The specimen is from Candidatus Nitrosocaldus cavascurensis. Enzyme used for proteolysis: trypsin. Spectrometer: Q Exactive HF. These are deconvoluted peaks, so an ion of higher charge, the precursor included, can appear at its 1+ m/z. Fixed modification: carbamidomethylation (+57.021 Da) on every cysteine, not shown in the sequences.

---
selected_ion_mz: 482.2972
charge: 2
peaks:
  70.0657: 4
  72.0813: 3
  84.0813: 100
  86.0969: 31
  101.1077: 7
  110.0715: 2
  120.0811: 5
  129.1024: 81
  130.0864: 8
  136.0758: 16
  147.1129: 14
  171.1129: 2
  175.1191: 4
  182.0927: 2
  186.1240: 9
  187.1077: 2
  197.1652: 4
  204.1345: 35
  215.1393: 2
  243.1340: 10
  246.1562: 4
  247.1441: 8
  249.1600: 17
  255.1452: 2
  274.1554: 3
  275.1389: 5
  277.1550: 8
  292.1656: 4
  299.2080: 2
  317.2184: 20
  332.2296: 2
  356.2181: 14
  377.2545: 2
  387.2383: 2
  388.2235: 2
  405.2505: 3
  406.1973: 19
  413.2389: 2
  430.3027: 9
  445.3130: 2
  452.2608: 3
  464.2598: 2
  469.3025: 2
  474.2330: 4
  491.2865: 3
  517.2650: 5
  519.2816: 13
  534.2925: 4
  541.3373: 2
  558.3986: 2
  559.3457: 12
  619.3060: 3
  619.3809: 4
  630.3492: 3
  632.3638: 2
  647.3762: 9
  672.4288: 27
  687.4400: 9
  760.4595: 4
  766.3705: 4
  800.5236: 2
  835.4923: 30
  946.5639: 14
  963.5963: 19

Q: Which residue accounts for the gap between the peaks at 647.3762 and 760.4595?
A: They sit 113.0833 apart, and that matches leucine or isoleucine (L/I) (residue mass 113.0841).

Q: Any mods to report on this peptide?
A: None to report.

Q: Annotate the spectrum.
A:
147.1129  y1
204.1345  y2
317.2184  y3
430.3027  y4
559.3457  y5
672.4288  y6
835.4923  y7
292.1656  b2
405.2505  b3
534.2925  b4
647.3762  b5
760.4595  b6
129.1024  y1-H2O
130.0864  y1-NH3
186.1240  y2-H2O
187.1077  y2-NH3
299.2080  y3-H2O
541.3373  y5-H2O
274.1554  b2-H2O
275.1389  b2-NH3
387.2383  b3-H2O
388.2235  b3-NH3
517.2650  b4-NH3
630.3492  b5-NH3
101.1077  a1
377.2545  a3
619.3809  a5
356.2181  int IEI
406.1973  int YIE
413.2389  int EIIG
469.3025  int IEII
519.2816  int YIEI
84.0813  immonium K-NH3
86.0969  immonium L/I
136.0758  immonium Y

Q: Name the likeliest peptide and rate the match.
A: KYIEIIGK
Reliability: 0.99

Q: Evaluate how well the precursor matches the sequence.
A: The expected m/z is 482.2973, making the error -0.2 ppm.

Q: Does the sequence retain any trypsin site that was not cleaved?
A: Missed cleavage count: 1; located after K1.